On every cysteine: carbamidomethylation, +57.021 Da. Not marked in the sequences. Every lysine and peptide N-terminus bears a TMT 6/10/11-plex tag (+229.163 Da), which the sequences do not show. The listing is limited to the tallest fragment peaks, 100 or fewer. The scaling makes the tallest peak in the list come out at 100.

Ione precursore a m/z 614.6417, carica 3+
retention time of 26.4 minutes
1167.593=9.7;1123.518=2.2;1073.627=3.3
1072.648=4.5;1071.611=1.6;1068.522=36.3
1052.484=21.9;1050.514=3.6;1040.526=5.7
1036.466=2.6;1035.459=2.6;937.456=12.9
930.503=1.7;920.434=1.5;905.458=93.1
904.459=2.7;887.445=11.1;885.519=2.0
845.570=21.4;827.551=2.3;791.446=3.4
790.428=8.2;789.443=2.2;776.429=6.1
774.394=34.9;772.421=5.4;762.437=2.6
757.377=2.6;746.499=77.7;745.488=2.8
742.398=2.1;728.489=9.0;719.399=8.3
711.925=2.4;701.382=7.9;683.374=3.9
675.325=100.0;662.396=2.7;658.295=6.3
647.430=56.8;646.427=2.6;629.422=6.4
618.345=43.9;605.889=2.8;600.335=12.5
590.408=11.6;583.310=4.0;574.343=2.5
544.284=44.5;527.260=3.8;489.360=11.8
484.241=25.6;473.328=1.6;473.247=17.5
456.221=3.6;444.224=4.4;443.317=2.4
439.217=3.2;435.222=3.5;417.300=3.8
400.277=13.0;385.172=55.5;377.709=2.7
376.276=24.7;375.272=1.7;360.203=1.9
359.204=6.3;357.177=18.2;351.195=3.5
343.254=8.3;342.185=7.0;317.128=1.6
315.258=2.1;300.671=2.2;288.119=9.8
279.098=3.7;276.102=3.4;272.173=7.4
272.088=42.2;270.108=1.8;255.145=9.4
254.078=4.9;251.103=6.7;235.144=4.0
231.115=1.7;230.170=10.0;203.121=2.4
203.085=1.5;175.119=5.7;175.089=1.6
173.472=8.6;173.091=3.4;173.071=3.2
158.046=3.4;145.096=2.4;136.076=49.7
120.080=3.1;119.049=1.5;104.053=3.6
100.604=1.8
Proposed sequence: LGW[Dioxidation]TADYVMANSPR
Posterior probability: 0.90
Alternative assignments: none in contention
Molecular formula: C78[13C]4H125N20[15N]O25S; Theoretical neutral mass: 1840.8981 Da; Precursor mass error: +2.8 ppm; Cleavages seen: 13 of 13; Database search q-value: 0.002; Organism: Chlamydomonas reinhardtii
Peak labels: 104.053 -> imm M, 136.076 -> imm Y, 145.096 -> int(TA-CO), 173.091 -> int(TA), 175.089 -> int(MA-CO), 175.119 -> y1, 203.085 -> int(MA), 203.121 -> int(VM-CO), 230.170 -> cleaved tag, 231.115 -> int(VM), 251.103 -> int(DY-CO), 255.145 -> y2-NH3, 270.108 -> int(TAD-H2O), 272.173 -> y2, 279.098 -> int(DY), 288.119 -> int(TAD), 315.258 -> a1, 317.128 -> int(MAN), 343.254 -> b1, 359.204 -> y3, 400.277 -> b2, 456.221 -> y4-NH3, 473.247 -> y4, 527.260 -> y5-NH3, 544.284 -> y5, 600.335 -> b3-H2O, 618.345 -> b3, 658.295 -> y6-NH3, 675.325 -> y6, 701.382 -> b4-H2O, 719.399 -> b4, 762.437 -> a5, 772.421 -> b5-H2O, 774.394 -> y7, 790.428 -> b5, 887.445 -> b6-H2O, 905.458 -> b6, 920.434 -> y8-NH3, 937.456 -> y8, 1035.459 -> y9-NH3, 1036.466 -> y9-NH3 M+1, 1040.526 -> a7, 1050.514 -> b7-H2O, 1052.484 -> y9, 1068.522 -> b7, 1123.518 -> y10, 1167.593 -> b8

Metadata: Derived from Chlamydomonas reinhardtii. Sample details: material: extracellular vesicles from culture medium. Enzymatic digestion was performed using trypsin. The measurements used Orbitrap Fusion as the mass spectrometer and HCD for fragmentation.